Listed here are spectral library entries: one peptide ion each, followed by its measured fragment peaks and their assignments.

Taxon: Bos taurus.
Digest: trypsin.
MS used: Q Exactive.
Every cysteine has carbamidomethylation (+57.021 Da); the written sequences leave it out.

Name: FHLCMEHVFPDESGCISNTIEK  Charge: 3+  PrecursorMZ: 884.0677
101.080 8
110.072 37 imm H
120.082 18 imm F
129.102 29 y1-H2O
130.077 23
147.114 20 y1
159.092 16
166.062 14
185.156 13
201.703 12
213.111 16
216.102 9
226.140 14
240.135 7
244.164 73
257.143 19 a2
268.111 23
276.154 18 y2
285.136 100 b2
302.311 7
341.220 7
342.136 13
398.218 25 b3
464.204 14
478.201 78 b7^2
513.739 11
527.736 54 b8^2
587.273 11
601.270 27 b9^2
653.348 9
671.266 8
691.365 27 y6
709.682 12
725.332 40 y13^2
769.446 11
770.382 22
771.832 7 b12^2
798.867 24 y14^2
804.405 16
818.338 20 b6
819.357 10
874.999 9
877.766 9
878.784 9
881.747 8
917.401 11
955.396 22 b7
964.481 8 y8
997.536 9
1021.503 18 y9
1026.470 7 a8
1054.466 28 b8
1064.021 23
1108.535 20 y10
1126.989 11 y19^2
1183.532 22 y20^2
1184.034 34 y20^2 isotope
1201.534 31 b9
1237.690 22
1352.606 12 y12
1428.670 11
1449.660 67 y13
1522.819 28
1596.728 18 y14
Estimated probability: 0.99

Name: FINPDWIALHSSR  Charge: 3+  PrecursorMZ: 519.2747
103.055 7
107.050 5
110.072 12 imm H
120.082 100 imm F
129.103 22
130.066 5
130.087 4
135.081 5
136.076 15
138.092 4
147.113 6
149.046 7
157.098 8
157.134 5
159.092 21 imm W
163.113 20
167.056 17
173.129 10
175.120 9 y1
183.114 4
185.093 6 internal PD-CO
185.166 12
195.077 5
199.181 7
200.140 4 internal IN-CO
201.124 6
207.114 7
212.104 11 internal NP
213.088 9 internal PD
213.161 5
228.135 11 internal IN
233.166 63 a2
239.096 6
261.161 12 b2
281.052 6
293.078 6
299.063 58
300.062 7
302.315 19
310.105 4
327.131 5 internal NPD
333.194 5
344.978 8
349.184 9 y3
349.700 13
359.030 8
392.228 5 y7^2
392.245 4
399.168 10 internal PDW
405.587 11
415.038 14
433.938 6
486.244 17 y4
509.832 7
591.309 12 y10^2
599.329 11 y5
639.818 4 y11-NH3^2
670.366 40 y6
696.825 7
697.329 9
737.398 4
783.450 19 y7
969.529 17 y8
1084.557 7 y9
Estimated probability: 0.99

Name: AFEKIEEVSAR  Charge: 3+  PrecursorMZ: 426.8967
102.056 6 imm E
104.054 7
110.072 5
115.087 7
120.081 75 imm F
126.595 5
129.103 100
130.087 11
131.082 4
136.076 6
147.113 7
158.093 4 y1-NH3
159.092 3
172.109 5
173.129 6
175.120 14 y1
177.617 21
179.082 4
191.119 38 a2
203.523 3
206.128 5
207.077 5
207.114 3
219.114 6 b2
222.124 4
225.135 7
235.109 3
240.135 22 internal VSA-H2O
246.157 5 y2
249.124 5
256.167 4
258.146 7 internal VSA
271.189 7
276.172 12
299.184 11
302.313 6
328.170 6
333.189 30 y3
342.226 10
353.219 5 internal EKI-H2O
354.215 7
371.230 6 internal EKI
375.241 7
409.221 4
409.764 46
418.277 17
418.769 3
432.258 16 y4
466.265 7 y8^2
480.258 29
521.782 6 y9-H2O^2
530.788 5 y9^2
538.312 3
545.561 3
561.301 14 y5
579.327 72
604.321 4 y10^2
672.333 5 y6-H2O
679.344 4
690.344 29 y6
707.424 3
803.428 31 y7
847.423 3 b7
931.523 4 y8
Estimated probability: 0.99